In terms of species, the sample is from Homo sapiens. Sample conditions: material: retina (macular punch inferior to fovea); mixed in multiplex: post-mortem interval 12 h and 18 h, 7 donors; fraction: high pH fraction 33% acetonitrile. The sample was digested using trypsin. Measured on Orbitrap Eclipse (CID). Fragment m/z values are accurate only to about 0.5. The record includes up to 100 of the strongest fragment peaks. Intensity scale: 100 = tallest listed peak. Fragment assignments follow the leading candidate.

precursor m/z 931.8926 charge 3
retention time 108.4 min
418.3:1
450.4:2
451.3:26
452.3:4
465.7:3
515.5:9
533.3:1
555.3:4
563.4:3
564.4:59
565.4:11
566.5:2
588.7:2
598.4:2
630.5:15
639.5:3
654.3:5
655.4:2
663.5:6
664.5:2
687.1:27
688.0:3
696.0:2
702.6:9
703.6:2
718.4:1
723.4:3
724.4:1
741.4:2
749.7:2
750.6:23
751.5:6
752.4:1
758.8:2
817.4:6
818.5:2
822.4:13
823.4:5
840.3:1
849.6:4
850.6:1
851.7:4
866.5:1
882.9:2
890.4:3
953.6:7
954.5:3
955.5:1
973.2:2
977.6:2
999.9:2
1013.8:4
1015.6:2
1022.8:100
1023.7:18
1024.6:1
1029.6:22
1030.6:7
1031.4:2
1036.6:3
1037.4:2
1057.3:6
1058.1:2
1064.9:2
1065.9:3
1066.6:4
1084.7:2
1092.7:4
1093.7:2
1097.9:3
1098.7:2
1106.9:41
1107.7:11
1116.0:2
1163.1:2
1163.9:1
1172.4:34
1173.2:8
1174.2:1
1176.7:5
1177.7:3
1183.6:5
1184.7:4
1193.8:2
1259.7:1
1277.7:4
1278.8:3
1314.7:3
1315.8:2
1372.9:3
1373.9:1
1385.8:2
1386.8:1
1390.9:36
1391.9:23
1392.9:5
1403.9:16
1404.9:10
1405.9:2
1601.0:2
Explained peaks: 451.3 = y1; 452.3 = y1 isotope; 515.5 = b7 2+ or b2-H2O; 564.4 = y2; 565.4 = y2 isotope; 663.5 = y3; 664.5 = y3 isotope; 687.1 = b10-H2O 2+; 696.0 = b10 2+; 702.6 = y10 2+; 750.6 = y4; 751.5 = y4 isotope; 817.4 = b5; 818.5 = b5 isotope; 849.6 = y5; 850.6 = y5 isotope; 851.7 = b13 2+; 973.2 = b15 2+; 1022.8 = b16 2+; 1029.6 = b7; 1030.6 = b7 isotope; 1092.7 = y7; 1093.7 = y7 isotope; 1106.9 = b18-H2O 2+; 1172.4 = b19 2+; 1193.8 = y8; 1277.7 = b9; 1278.8 = b9 isotope; 1372.9 = b10-H2O; 1373.9 = b10-H2O isotope; 1390.9 = b10; 1391.9 = b10 isotope; 1403.9 = y10; 1404.9 = y10 isotope
Hits:
  (+304.21)-LN(+0.98)GQVLVFTLPLTDQVSVIK(+304.21) - 0.95
PTMs: a TMTpro tag on the N-terminus, deamidation on N2 and a TMTpro tag on K20
Chemical formula: C117[13C]14H219N25[15N]4O36
Calculated monoisotopic mass: 2792.6549 Da
Mass error: +0.4 ppm
Intensity explained: 70%
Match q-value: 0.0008
From protein: Splicing factor 3A subunit 1 (SF3A1, Q15459)
Species: Homo sapiens